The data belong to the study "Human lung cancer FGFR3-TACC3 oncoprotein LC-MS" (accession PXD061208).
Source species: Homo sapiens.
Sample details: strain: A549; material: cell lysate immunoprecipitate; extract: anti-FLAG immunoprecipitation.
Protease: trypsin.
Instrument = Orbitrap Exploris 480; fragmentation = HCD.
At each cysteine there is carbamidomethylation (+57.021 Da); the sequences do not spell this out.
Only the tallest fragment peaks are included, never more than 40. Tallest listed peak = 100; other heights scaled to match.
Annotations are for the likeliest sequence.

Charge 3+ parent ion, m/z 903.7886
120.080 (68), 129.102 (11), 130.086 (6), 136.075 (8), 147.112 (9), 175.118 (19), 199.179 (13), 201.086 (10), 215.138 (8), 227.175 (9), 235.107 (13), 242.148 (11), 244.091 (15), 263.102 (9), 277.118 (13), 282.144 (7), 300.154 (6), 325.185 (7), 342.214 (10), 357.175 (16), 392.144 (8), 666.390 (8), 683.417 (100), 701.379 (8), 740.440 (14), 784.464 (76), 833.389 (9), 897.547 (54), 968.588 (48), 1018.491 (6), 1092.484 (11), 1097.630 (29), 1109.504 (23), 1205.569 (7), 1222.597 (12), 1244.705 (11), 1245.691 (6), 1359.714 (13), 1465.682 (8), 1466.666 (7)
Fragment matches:
- y1, 175.118
- y6, 683.417
- y6^2, 342.214
- y7, 784.464
- y8, 897.547
- y9, 968.588
- y10, 1097.630
- y11, 1244.705
- y12, 1359.714
- b2, 227.175
- b10, 1109.504
- b11, 1222.597
- b13, 1465.682
- y6-17, 666.390
- b8-17, 833.389
- b10-17, 1092.484
- b11-17, 1205.569
- a2, 199.179
- internal-EA, 201.086
- internal-LT, 215.138
- internal-DF-28, 235.107
- internal-LQ, 242.148
- internal-QD, 244.091
- internal-DF, 263.102
- internal-FE, 277.118
- internal-PNL, 325.185
- internal-LQD, 357.175
- internal-DFE, 392.144
- F immonium, 120.080
First choice: ILGNTFGM(ox)CVLQDFEALTPNLLAR (90%)
Theoretical neutral mass: 2708.3666 Da | Mass error: -8.3 ppm | Intensity explained: 88% | Protein: RNA cytidine acetyltransferase (NAT10, Q9H0A0) | Protein positions: 113-136 | Neutral mass: 2708.344 Da | Stretches of unproven order: G3-V10, P19-A23